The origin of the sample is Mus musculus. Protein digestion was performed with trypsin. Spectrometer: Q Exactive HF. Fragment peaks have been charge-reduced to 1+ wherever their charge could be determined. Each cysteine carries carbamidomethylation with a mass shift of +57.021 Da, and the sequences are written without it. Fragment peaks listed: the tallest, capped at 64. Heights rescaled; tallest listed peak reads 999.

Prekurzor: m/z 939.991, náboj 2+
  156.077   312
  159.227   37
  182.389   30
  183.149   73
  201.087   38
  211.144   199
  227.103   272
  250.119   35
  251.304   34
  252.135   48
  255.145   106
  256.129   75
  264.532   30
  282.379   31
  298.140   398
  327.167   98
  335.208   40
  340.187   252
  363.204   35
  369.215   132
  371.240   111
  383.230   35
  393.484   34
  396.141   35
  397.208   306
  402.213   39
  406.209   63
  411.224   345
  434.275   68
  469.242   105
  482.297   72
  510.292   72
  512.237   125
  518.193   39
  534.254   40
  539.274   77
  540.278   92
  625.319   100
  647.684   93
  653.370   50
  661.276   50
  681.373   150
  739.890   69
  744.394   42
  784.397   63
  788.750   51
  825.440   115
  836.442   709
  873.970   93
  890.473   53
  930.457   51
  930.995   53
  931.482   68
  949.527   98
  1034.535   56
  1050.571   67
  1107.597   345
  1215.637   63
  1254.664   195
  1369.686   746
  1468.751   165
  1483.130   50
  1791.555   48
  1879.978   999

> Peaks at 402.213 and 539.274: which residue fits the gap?
Gap of 137.061 observed, consistent with residue mass 137.059 for histidine (H).

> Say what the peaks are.
- y12, 1369.69
- y7, 836.44
- int. PEA, 298.14
- b4, 411.22
- y10, 1107.60
- y1, 156.08
- int. PEAV, 397.21
- int. PE, 227.10
- b3, 340.19
- b2, 211.14
- y11, 1254.66
- y13, 1468.75
- int. PSLHFV, 681.37
- int. GTLP, 369.22
- int. PEAVD, 512.24
- y2, 255.15
- b6, 625.32
- y8, 949.53
- y4, 539.27
- a2, 183.15
- b5, 510.29
- a5, 482.30
- parent-NH3^2, 931.48
- y9, 1050.57
- parent-H2O^2, 931.00
- b9, 930.46
- y3, 402.21
- int. EA, 201.09
- a4, 383.23

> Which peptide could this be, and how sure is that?
LPEAVDFGTLPSLHFVH
Assignment confidence: 0.99

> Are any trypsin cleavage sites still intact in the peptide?
Missed sites: 0.

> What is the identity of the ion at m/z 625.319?
m/z 625.319 represents b6, namely the first 6 residues (LPEAVD), charge 1+.